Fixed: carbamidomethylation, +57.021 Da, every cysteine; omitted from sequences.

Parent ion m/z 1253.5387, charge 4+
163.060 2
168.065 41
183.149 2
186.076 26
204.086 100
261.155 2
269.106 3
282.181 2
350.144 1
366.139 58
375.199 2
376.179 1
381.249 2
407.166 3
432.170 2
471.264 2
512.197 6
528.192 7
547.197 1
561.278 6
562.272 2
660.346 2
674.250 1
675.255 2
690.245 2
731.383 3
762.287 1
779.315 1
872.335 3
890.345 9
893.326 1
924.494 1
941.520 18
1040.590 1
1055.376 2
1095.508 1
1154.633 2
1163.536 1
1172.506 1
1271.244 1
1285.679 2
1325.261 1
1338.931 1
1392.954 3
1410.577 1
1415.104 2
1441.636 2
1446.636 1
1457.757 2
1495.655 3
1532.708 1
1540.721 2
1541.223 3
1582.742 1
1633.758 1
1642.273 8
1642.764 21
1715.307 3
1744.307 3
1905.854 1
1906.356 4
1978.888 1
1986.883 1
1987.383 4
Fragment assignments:
- y3 +GGK, 261.155
- y4 +N, 375.199
- y5 +W, 561.278
- y6 +V, 660.346
- y7 +A, 731.383
- y9 +PI, 941.520
- y9++, 471.264
- y10 +V, 1040.590
- y11 +N, 1154.633
- y12 +M, 1285.679
- y14 +TA, 1457.757
- b2 +MH, 269.106
- b3 +Y, 432.170
- b4 +D, 547.197
- b5 +Q, 675.255
- b6 +S, 762.287
- b7 +Q, 890.345
- b11, 1410.577
- y9-NH3, 924.494
- b7-H2O, 872.335
- oxonium HexNAc-2H2O, 168.065
- oxonium HexNAc-H2O, 186.076
- oxonium HexNAc, 204.086
- oxonium HexHexNAc, 366.139
- oxonium HexHexNAcFuc, 512.197
- oxonium Hex2HexNAc, 528.192
- Y0++, 1540.721
- Y1++, 1642.273
- Y4++, 1905.854
- Y5++, 1986.883
- int. PIA, 282.181
- int. VPIA, 381.249
- Y0++ iso1, 1541.223
- Y1++ iso1, 1642.764
- Y4++ iso1, 1906.356
- Y5++ iso1, 1987.383
Call: MHYDQSQPPYYN[+1930.6923]VTAMNVPIAVWNGGK
Posterior probability: 0.90
Modifications: an N-glycan of composition HexNAc4Hex6Fuc1 on N12
Chemical formula: C213H324N40O94S2
Precursor mass error: +0.3 ppm
Backbone bonds with an ion: 17 of 26

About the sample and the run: Proteolysis: trypsin. Peptide fragmentation: HCD.